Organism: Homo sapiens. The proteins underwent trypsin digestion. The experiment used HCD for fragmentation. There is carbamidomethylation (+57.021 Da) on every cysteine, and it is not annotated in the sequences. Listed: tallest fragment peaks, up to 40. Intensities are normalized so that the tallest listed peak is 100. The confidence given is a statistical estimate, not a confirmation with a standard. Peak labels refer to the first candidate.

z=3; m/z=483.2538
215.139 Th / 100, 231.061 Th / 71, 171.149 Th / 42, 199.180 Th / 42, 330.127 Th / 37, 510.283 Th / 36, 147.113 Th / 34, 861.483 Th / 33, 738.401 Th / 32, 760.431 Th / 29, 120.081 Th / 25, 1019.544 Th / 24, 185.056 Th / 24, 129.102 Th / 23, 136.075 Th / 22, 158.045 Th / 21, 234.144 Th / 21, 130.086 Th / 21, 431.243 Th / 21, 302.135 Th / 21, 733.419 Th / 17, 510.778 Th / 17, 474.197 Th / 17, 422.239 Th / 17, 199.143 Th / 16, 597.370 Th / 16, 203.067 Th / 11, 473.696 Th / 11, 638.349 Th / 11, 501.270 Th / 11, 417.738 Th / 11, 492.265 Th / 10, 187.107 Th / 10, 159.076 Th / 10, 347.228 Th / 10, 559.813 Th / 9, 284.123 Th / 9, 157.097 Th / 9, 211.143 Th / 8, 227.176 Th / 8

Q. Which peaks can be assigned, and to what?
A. 147.11 y1+ +K | 234.14 y2+ +S | 347.23 y3+ +L | 597.37 y5+ +LH | 760.43 y6+ +Y | 861.48 y7+ +T | 431.24 y7++ | 1019.54 y9+ +GT | 510.28 y9++ | 559.81 y10++ +V | 231.06 b2+ +N[Deamidated]D | 330.13 b3+ +V | 129.10 y1-H2O+ | 130.09 y1-NH3+ | 422.24 y7-H2O++ | 501.27 y9-H2O++ | 203.07 a2+ | 302.14 a3+ | 157.10 internal-VG | 159.08 internal-GT | 171.15 internal-VV-CO | 199.14 internal-VV | 136.08 imm. Y

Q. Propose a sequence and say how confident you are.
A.
  N[Deamidated]DVVGTTYLHLSK (0.99)

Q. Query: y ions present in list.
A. y1, y2, y3, y5, y6, y7, y9 and y10.